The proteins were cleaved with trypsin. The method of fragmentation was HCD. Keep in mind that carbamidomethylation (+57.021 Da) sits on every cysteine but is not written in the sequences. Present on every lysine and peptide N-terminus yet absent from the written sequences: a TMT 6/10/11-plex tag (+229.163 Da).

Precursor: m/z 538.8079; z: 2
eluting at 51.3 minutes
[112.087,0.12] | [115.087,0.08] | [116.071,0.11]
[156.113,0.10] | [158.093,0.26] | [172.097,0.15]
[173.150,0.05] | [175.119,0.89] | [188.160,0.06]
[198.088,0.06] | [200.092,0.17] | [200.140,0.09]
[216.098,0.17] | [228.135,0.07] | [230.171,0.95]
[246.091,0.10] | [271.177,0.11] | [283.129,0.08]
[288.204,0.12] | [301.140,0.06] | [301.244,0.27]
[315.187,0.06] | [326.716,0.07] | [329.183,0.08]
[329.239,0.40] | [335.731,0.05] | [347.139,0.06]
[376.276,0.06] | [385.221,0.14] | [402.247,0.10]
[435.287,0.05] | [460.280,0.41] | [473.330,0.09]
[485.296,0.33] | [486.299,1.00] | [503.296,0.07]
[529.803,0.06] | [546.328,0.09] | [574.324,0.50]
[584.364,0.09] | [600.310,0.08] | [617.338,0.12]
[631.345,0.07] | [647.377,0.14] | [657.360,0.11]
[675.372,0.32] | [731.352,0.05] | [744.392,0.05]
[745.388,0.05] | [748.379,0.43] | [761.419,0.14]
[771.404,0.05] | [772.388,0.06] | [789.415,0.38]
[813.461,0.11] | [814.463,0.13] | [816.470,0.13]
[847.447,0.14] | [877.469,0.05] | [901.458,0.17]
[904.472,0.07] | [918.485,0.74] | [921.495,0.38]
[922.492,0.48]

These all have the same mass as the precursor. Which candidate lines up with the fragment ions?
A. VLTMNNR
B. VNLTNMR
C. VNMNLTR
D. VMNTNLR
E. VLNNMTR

Best fit: D
Matched ions (b and y): 3 for A, 3 for B, 5 for C, 11 for D and 3 for E.

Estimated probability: 99%
Fragment matches: 175.119: y1, 288.204: y2, 402.247: y3, 503.296: y4, 617.338: y5, 748.379: y6, 329.239: b1, 460.280: b2, 574.324: b3, 675.372: b4, 789.415: b5, 158.093: y1-NH3, 271.177: y2-NH3, 385.221: y3-NH3, 600.310: y5-NH3, 731.352: y6-NH3, 657.360: b4-H2O, 771.404: b5-H2O, 772.388: b5-NH3, 301.244: a1, 546.328: a3, 647.377: a4, 761.419: a5, 529.803: prec-H2O²⁺, 198.088: internal NT-H2O, 200.140: internal NL-CO, 216.098: internal NT, 228.135: internal NL, 246.091: internal MN, 329.183: internal TNL, 347.139: internal MNT, 112.087: immonium R-NH3, 230.171: cleaved tag